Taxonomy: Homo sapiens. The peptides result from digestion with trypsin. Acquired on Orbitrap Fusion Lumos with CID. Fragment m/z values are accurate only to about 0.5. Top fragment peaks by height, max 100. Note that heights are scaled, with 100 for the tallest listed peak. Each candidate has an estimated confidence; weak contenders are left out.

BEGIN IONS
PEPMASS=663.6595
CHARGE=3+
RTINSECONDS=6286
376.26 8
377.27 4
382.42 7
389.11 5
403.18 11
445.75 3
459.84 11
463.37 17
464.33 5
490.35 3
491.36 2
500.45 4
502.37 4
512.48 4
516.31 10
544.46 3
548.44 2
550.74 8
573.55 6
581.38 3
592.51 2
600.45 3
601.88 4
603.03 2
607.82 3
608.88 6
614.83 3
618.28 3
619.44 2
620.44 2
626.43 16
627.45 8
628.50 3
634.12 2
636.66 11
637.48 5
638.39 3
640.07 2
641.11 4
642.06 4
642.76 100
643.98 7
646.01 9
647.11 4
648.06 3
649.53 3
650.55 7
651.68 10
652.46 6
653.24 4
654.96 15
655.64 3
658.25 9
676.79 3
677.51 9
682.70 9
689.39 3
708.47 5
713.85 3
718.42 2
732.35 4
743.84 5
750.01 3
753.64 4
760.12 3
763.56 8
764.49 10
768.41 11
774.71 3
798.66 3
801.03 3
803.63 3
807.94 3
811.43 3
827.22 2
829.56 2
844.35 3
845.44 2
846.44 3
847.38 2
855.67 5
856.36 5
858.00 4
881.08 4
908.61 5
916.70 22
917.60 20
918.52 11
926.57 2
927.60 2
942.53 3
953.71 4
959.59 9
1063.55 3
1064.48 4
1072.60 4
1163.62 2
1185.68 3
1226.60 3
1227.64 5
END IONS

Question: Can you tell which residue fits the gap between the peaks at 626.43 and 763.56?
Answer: The interval measures 137.13 and matches histidine (H), residue mass 137.06.

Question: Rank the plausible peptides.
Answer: [+229.1629]-DFNM[+15.9949]YFYHYSK[+229.1629]
Confidence: 99%
Other contenders: none found

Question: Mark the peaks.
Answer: b5+ = 916.70, y2+ = 463.37, y3+ = 626.43, b8++ = 682.70, y4+ = 763.56, y3+ iso1 = 627.45, y1+ = 376.26, b7+ = 1226.60, b6+ = 1063.55, y5+ = 926.57

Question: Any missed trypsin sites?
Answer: None were missed.